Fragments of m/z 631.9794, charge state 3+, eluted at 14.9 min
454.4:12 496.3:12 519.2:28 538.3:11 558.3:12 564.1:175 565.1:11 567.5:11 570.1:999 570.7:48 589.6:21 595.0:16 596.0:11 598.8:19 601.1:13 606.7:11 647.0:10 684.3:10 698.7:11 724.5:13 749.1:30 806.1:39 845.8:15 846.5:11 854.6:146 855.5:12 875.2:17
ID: ADPNTC(+57.02)RGDSGGPLIVHK
Confidence: 90%
Modified residues: carbamidomethylation on C6 | Elemental formula: C78H128N26O27S | Mass error: +0.0 ppm | Matched intensity: 78% | Bond coverage: 2 of 17 | Protein match: Complement factor B (CFB, P00751) | Species: Homo sapiens | Neutral mass: 1892.916 Da | Peptide ends: one end was not made by the enzyme | Order not fixed by the main ion series: A1-D2, P3-N4, T5-K18
Annotated peaks: 564.1 = y16-H2O+++ | 570.1 = y16+++ | 749.1 = y14++ | 854.6 = y16++

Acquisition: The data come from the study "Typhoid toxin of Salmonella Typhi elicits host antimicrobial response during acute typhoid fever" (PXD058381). Taxonomy: Homo sapiens. Sample conditions: material: blood plasma, immunodepleted of 14 abundant proteins. The protease here was trypsin. Fragmentation was carried out by CID, with LTQ Orbitrap Elite as the instrument. Fragment masses are of low resolution, good to about 0.5 m/z.